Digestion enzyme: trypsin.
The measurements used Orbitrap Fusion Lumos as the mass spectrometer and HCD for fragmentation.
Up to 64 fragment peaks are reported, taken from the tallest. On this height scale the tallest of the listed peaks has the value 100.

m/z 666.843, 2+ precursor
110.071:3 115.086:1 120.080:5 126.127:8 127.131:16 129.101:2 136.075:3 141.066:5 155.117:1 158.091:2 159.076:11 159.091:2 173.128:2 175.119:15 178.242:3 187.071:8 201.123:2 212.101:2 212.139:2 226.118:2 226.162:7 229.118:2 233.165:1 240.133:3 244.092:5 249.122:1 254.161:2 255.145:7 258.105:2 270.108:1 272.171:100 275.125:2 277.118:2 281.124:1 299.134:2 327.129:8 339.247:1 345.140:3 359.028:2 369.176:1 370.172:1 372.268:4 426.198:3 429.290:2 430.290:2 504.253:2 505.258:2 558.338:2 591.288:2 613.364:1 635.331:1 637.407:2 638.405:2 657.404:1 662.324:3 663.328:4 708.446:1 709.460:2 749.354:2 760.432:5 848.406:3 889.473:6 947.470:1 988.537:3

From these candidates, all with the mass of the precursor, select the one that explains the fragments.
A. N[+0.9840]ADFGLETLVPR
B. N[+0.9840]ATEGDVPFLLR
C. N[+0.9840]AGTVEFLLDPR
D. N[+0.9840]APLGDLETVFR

C, sequence N[+0.9840]AGTVEFLLDPR. The b and y ion matches total 3 for A, 2 for B, 9 for C and 2 for D.

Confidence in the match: confident
Assignments:
y1 +R 175.119
y2 +P 272.171
y5 +LLD 613.364
y6 +F 760.432
y7 +E 889.473
y8 +V 988.537
b2 +N[+0.9840]A 187.071
b3 +G 244.092
b4 +T 345.140
y1-NH3 158.091
y2-H2O 254.161
y2-NH3 255.145
y3-NH3 370.172
b4-H2O 327.129
b5-H2O 426.198
a2 159.076
int. TV-CO 173.128
int. TV 201.123
int. VE 229.118
int. EF-CO 249.122
int. EF 277.118
imm. F 120.080